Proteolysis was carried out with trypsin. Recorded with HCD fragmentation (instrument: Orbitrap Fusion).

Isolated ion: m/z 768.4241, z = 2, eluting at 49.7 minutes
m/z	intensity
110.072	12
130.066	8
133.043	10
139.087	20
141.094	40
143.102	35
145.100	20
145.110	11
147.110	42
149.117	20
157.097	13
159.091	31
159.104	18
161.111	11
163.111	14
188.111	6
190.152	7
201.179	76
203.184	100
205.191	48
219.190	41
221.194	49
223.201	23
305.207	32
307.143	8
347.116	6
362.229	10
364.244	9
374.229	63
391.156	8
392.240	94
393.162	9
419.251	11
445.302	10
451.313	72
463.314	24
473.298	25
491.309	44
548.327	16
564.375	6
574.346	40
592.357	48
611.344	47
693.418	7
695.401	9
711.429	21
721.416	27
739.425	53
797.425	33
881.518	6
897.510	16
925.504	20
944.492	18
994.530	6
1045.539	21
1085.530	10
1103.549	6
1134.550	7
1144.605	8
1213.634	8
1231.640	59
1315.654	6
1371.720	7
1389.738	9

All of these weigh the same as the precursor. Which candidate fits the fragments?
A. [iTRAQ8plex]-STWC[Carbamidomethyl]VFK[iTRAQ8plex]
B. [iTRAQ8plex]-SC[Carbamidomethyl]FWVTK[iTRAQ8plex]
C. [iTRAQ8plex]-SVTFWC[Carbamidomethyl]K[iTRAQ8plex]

C ([iTRAQ8plex]-SVTFWC[Carbamidomethyl]K[iTRAQ8plex]).

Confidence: secure, 99%
Identified fragments: 392.240: b1 | 451.313: y1 | 739.425: b4 | 592.357: b3 | 611.344: y2 | 491.309: b2 | 574.346: b3-H2O | 797.425: y3 | 159.091: immonium W | 721.416: b4-H2O | 473.298: b2-H2O | 463.314: a2 | 1045.539: y5 | 711.429: a4 | 925.504: b5 | 944.492: y4 | 897.510: a5 | 1085.530: b6 | 133.043: immonium C(cam) | 364.244: a1 | 1144.605: y6